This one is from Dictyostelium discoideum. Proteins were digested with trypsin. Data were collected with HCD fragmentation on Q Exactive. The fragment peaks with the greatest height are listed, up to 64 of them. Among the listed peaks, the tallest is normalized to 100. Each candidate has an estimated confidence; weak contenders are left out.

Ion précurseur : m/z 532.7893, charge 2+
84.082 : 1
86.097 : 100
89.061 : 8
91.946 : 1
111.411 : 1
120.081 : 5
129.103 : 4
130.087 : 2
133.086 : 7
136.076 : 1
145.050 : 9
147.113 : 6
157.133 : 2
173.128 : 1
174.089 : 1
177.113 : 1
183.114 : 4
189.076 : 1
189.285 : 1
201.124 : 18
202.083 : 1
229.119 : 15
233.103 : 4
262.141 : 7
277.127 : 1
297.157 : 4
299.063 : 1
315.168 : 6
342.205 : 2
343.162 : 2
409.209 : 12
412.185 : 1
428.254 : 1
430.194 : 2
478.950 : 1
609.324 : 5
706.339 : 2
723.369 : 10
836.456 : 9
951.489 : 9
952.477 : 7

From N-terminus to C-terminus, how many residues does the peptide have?
9 amino acid residues.

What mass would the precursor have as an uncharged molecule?
Taking the proton mass 1.00728 off the m/z and then multiplying by 2 gives 1063.564 Da.

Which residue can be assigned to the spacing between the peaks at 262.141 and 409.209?
The gap equals 147.068 and corresponds to phenylalanine (F), which has a residue mass of 147.068.

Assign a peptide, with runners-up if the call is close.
{"IDINSLFDK": "99%"}

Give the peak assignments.
147.113 y1+ +K; 262.141 y2+ +D; 409.209 y3+ +F; 609.324 y5+ +SL; 723.369 y6+ +N; 836.456 y7+ +I; 951.489 y8+ +D; 229.119 b2+ +ID; 342.205 b3+ +I; 129.103 y1-H2O+; 130.087 y1-NH3+; 706.339 y6-NH3+; 201.124 a2+; 174.089 int NS-CO; 202.083 int NS; 297.157 int INS-H2O; 315.168 int INS; 343.162 int DIN; 428.254 int INSL; 430.194 int DINS; 84.082 imm. K-NH3; 86.097 imm. L/I; 120.081 imm. F

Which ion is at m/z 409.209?
Ion y3+ is the peak at m/z 409.209: the last 3 residues (FDK), charge 1+.

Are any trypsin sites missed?
None present.